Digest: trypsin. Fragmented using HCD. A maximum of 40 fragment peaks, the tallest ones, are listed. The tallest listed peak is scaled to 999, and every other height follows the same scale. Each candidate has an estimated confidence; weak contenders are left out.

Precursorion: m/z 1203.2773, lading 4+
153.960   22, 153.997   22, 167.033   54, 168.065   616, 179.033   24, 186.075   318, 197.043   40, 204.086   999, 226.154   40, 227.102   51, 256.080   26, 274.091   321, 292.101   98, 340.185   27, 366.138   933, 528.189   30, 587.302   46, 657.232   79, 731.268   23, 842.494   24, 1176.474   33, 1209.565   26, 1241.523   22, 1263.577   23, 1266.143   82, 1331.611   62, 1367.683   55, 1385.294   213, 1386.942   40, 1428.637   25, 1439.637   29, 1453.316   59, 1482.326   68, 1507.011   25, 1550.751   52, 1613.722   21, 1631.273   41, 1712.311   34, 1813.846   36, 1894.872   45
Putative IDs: not identified
Precursor neutral mass: 4809.080 Da